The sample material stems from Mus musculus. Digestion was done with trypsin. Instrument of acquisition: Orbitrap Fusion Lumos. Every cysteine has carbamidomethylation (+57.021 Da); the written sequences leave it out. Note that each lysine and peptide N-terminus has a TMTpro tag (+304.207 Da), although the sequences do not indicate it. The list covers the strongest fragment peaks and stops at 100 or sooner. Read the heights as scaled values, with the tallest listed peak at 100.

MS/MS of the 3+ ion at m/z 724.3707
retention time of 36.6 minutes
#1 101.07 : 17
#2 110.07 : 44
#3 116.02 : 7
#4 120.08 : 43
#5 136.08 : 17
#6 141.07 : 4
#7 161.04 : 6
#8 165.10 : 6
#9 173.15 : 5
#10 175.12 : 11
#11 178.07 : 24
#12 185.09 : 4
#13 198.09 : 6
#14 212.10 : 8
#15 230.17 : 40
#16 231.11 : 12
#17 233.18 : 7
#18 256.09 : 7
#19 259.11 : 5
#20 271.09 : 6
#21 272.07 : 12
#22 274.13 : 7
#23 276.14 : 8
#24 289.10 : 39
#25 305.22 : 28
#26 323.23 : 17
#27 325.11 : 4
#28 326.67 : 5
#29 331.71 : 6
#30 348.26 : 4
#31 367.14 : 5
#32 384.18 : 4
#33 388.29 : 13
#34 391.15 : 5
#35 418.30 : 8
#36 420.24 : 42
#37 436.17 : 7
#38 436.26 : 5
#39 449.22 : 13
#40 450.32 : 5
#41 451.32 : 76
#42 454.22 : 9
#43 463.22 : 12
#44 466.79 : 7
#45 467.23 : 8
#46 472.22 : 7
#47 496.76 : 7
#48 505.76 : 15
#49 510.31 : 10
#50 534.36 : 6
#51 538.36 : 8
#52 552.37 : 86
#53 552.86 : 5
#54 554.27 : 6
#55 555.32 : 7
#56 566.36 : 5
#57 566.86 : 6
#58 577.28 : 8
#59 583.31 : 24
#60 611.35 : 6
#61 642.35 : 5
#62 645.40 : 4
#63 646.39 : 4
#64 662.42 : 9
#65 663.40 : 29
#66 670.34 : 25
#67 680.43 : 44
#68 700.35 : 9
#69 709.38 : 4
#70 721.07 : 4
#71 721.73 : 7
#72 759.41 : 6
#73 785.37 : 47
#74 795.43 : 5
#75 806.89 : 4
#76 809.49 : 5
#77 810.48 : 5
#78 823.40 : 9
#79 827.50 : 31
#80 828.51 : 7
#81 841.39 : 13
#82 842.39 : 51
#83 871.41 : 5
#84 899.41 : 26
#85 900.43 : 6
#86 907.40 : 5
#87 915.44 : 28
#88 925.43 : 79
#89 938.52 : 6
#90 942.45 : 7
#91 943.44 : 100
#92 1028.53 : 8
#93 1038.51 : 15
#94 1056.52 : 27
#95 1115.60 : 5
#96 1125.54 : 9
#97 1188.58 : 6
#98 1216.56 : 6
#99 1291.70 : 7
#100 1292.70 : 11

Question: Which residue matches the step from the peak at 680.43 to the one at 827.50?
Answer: Here the gap is 147.07, a match for phenylalanine (F) with its residue mass of 147.07.

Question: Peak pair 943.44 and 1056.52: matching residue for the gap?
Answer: The spacing comes out at 113.08. That corresponds to leucine or isoleucine (L/I), residue mass 113.08.

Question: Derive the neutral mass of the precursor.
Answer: 2170.090 Da, i.e. (m/z − 1.00728) × 3.

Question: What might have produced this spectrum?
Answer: DYSDGTICQFQTK, 99%

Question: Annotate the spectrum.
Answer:
imm. Q 101.07
imm. F 120.08
imm. Y 136.08
internal-IC 274.13
internal-QF 276.14
internal-CQ 289.10
whole tag 305.22
y3-18^2 331.71
b1 420.24
internal-CQF 436.17
y1 451.32
y2-18 534.36
y2 552.37
a2 555.32
b2 583.31
a3 642.35
y3-18 662.42
y3-17 663.40
b3 670.34
y3 680.43
b4 785.37
y4-18 809.49
y4-17 810.48
y4 827.50
b5 842.39
a6 915.44
b6-18 925.43
y5-17 938.52
b6 943.44
a7 1028.53
b7-18 1038.51
b7 1056.52
y6 1115.60
b8 1216.56

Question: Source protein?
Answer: Golgin subfamily A member 7B (GOLGA7B, Q9D428), residues 26 to 38.

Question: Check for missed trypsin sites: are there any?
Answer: No, none.

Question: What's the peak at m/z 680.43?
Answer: You are looking at y3 at m/z 680.43, which corresponds to the last 3 residues (QTK), charge 1+.

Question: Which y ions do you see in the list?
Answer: y1, y2, y3, y4 and y6.